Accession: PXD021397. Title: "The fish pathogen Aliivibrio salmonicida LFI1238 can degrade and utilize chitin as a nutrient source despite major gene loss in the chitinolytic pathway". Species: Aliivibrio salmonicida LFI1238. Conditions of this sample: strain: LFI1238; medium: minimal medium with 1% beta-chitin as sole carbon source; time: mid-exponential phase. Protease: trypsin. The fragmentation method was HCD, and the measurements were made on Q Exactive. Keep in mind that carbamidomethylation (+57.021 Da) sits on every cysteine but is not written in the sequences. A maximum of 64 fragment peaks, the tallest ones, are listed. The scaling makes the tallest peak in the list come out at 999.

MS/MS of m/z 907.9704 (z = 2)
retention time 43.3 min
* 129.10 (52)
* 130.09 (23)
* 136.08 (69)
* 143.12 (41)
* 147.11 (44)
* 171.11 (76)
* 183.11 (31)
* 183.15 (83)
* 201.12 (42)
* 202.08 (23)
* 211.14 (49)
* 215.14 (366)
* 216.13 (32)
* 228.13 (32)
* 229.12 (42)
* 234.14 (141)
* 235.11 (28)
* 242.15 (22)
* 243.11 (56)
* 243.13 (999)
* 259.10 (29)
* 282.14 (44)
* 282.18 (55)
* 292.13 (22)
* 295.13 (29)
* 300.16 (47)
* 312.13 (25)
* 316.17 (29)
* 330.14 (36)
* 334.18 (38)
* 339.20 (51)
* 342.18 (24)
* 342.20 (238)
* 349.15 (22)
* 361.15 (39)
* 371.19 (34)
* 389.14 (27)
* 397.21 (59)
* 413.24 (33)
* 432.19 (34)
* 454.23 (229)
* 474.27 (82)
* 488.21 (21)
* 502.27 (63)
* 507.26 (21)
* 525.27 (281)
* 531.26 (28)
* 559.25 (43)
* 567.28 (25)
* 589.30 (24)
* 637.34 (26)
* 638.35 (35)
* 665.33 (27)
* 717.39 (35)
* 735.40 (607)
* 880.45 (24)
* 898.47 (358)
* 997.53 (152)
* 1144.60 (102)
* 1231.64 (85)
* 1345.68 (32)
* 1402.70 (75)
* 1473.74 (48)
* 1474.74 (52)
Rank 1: IEVAGNSFVYPIAGYSK
ID confidence: near certain
Mods: none
Calculated mass: 1813.9251 Da
Intensity explained: 92%
Backbone bonds with an ion: 15 of 16
Protein match: Lipoprotein (metQ, B6EHZ4)
Position in protein: 103-119
Neutral mass: 1813.926 Da
Order taken from the database: I1-E2
Interpreted peaks: 129.10 y1-H2O, 130.09 y1-NH3, 136.08 imm. Y, 143.12 internal VA-CO, 147.11 y1, 171.11 internal VA, 183.15 internal PI-CO, 201.12 internal EV-CO, 202.08 internal NS, 211.14 internal PI, 215.14 a2, 216.13 y2-H2O, 228.13 internal VAG, 229.12 internal EV, 234.14 y2, 235.11 internal SF, 242.15 internal IAG, 243.11 internal AGN, 243.13 b2, 259.10 internal GNS, 282.14 internal EVA-H2O, 282.18 internal PIA, 292.13 internal AGY, 300.16 internal EVA, 316.17 internal SFV-H2O, 330.14 internal AGNS, 334.18 internal SFV, 339.20 internal PIAG, 342.18 internal VAGN, 342.20 b3, 349.15 internal NSF, 397.21 y3, 413.24 b4, 454.23 y4, 502.27 internal PIAGY, 507.26 y5-H2O, 525.27 y5, 567.28 b6-NH3, 589.30 internal PIAGYS, 638.35 y6, 717.39 y7-H2O, 735.40 y7, 880.45 y8-H2O, 898.47 y8, 997.53 y9, 1144.60 y10, 1231.64 y11, 1345.68 y12, 1402.70 y13, 1473.74 y14, 1474.74 y14 M+1